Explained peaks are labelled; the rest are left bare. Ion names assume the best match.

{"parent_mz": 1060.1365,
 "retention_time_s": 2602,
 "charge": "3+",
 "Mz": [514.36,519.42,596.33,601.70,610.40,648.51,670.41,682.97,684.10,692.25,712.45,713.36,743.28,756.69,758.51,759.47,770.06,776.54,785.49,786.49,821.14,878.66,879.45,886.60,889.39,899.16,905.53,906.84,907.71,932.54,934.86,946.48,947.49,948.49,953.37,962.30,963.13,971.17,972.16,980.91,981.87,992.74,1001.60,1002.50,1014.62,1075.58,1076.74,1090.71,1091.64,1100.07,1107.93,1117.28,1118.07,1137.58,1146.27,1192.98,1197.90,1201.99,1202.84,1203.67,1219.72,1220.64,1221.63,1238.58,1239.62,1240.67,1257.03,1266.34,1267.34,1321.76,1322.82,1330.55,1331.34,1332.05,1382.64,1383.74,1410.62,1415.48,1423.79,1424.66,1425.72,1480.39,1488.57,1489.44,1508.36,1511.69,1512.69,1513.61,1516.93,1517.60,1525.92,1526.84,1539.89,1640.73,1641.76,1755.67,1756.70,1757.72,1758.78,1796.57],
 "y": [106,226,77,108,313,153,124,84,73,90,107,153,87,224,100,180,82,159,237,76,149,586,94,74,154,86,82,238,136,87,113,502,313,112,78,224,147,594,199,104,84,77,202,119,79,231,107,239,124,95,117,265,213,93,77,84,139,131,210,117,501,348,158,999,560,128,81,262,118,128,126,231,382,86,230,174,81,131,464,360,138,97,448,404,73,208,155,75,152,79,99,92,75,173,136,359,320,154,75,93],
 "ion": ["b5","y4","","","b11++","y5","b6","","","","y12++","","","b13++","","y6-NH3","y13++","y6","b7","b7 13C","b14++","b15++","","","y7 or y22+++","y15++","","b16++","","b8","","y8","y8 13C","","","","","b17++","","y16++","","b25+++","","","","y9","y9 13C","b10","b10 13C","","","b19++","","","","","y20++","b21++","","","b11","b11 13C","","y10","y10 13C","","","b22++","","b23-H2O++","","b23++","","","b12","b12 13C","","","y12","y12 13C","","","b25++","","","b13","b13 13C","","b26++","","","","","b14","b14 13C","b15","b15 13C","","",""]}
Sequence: GTFAHRDFSAEYEEDGKYEGLQEWEGK (confident)
Molecular formula: C141H196N36O49
Calculated mass: 3177.3952 Da
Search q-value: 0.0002
From protein: Apolipoprotein B-100 (APOB, P04114)
Location: 3947-3973
Measured neutral mass: 3177.388 Da
Residues the ladder does not order: G1-H5, S9-A10, G20-L21, W24-E25

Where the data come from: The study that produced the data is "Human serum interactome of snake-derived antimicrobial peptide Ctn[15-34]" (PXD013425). The sample derives from Homo sapiens. enzyme=trypsin. Instrument = LTQ Orbitrap Velos; fragmentation = CID. The fragment scans are low resolution (about ±0.5 m/z).